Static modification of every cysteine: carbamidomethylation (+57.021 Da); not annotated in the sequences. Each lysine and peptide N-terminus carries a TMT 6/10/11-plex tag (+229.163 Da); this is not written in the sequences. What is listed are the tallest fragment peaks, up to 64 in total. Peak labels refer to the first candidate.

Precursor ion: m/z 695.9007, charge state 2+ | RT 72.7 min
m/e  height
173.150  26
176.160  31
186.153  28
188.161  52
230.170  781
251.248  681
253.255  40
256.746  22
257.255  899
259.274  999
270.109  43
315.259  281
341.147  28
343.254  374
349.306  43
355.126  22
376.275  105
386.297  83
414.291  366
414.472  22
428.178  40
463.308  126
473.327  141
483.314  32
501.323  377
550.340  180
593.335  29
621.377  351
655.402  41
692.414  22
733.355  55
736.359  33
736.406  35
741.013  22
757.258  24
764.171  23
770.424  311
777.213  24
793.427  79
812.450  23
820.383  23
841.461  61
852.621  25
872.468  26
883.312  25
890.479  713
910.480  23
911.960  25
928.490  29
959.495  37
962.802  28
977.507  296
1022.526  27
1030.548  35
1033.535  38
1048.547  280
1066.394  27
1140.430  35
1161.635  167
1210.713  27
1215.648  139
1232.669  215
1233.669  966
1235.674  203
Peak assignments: 376.275 = y1, 463.308 = y2, 550.340 = y3, 621.377 = y4, 736.406 = y5, 793.427 = y6, 890.479 = y7, 977.507 = y8, 1048.547 = y9, 343.254 = b1, 414.291 = b2, 501.323 = b3, 655.402 = b5, 770.424 = b6, 841.461 = b7, 928.490 = b8, 872.468 = y7-H2O, 959.495 = y8-H2O, 483.314 = b3-H2O, 910.480 = b8-H2O, 315.259 = a1, 386.297 = a2, 473.327 = a3, 270.109 = PGD internal, 341.147 = PGDA internal, 428.178 = PGDAS internal, 230.170 = whole tag
Best candidate: LASPGDASSK
Conf.: 0.99
Elemental formula: C54[13C]8H105N13[15N]2O20
Calculated mass: 1389.7869 Da
Intensity explained: 51%
Bond coverage: 9 of 9
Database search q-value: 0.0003
Organism: Mytilus galloprovincialis
Residues whose order the peaks leave open: none

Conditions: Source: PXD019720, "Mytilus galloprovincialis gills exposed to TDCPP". Organism: Mytilus galloprovincialis. Sample conditions: run type: fraction series; material: gills; mixed conditions: control, solvent control (acetone) and TDCPP 10 µg/L at 7 and 28 days; extract: high pH reversed-phase peptide fraction; fraction: fraction 4. The digesting enzyme was trypsin. MS/MS acquired on LTQ Orbitrap Elite.